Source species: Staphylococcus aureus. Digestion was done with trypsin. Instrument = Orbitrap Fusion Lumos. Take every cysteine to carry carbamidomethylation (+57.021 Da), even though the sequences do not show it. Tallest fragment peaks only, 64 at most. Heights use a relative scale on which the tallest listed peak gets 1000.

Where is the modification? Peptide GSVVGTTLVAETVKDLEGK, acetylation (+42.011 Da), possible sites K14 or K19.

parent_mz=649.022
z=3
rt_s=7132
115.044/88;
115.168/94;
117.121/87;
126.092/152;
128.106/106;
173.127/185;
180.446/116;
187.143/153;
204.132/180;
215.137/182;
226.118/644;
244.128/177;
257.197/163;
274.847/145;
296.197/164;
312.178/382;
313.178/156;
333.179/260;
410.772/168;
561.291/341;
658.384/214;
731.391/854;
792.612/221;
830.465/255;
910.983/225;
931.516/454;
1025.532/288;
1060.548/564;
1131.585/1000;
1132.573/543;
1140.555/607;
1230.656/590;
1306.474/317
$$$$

Site = K14; peptide = GSVVGTTLVAETVK(+42.01)DLEGK. With the modification on K14 there is a fit to y2 at 204.132, y3 at 333.179 and y5 at 561.291; with it on K19 there is not.

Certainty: 0.90
Ions assigned:
126.092  imm(K(ac)-NH3)
187.143  int(TL-CO)
204.132  y2
215.137  int(TL)
226.118  b3-H2O
244.128  b3
333.179  y3
561.291  y5
731.391  y6
830.465  y7
931.516  y8
1060.548  y9
1131.585  y10
1230.656  y11